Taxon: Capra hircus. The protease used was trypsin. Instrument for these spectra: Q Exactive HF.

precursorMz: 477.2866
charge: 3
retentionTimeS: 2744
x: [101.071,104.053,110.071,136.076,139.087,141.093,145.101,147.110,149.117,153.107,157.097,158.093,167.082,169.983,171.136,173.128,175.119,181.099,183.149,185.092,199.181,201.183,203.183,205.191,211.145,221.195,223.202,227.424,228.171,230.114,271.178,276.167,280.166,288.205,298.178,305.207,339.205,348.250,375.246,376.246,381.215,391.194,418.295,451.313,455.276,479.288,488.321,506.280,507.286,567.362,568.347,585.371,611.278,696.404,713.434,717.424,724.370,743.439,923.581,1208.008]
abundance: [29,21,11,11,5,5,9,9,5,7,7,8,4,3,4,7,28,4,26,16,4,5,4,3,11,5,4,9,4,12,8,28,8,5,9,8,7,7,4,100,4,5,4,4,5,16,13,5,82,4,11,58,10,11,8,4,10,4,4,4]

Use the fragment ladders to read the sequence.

The neutral mass of the precursor (m/z 477.2866, 3+) is 1428.838 Da.

The y series is read from the C-terminus and starts from water plus a proton (19.018):
y1 175.119: +156.101 = R
y2 288.205: +113.086 = L/I
y4 488.321: +200.116 = a gap (could be L/I + S, or T + V, in either order)
y5 585.371: +97.050 = P
y6 713.434: +128.063 = Q
y8 923.581: +210.147 = a gap (could be L/I + P, in either order)
Remainder from the last y ion to MH+: 506.26 = a gap (could be A + M, or D + S, after taking off the terminal +304.21, in either order)

Reading the b ions from the N-terminus, with a proton (1.007) as the start:
b1 376.246: +375.239 = A with the terminal +304.21
b2 507.286: +131.040 = M
b4 717.424: +210.138 = a gap (could be L/I + P, in either order)

Partial sequence: [iTRAQ8plex]-AM<210.138>QP<200.116>LR. L is written for L/I.

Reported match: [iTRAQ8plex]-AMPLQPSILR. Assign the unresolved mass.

The gap of 210.138 is PL, calculated 210.137.
The gap of 200.116 is SI, calculated 200.116.
The whole peptide comes to 1428.843 Da, against 1428.838 measured.

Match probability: 99%
Fragment matches:
- 175.12: y(1) +R
- 288.21: y(2) +L
- 488.32: y(4) +SI
- 585.37: y(5) +P
- 713.43: y(6) +Q
- 923.58: y(8) +PL
- 376.25: b(1) +[iTRAQ8plex]-A
- 507.29: b(2) +M
- 717.42: b(4) +PL
- 158.09: y(1)-NH3
- 271.18: y(2)-NH3
- 567.36: y(5)-H2O
- 568.35: y(5)-NH3
- 696.40: y(6)-NH3
- 348.25: a(1)
- 479.29: a(2)
- 157.10: PS-CO internal
- 167.08: PS-H2O internal
- 183.15: PL-CO internal
- 185.09: PS internal
- 211.15: PL internal
- 280.17: PSI-H2O internal
- 298.18: PSI internal
- 339.21: PLQ internal
- 101.07: immonium Q
- 104.05: immonium M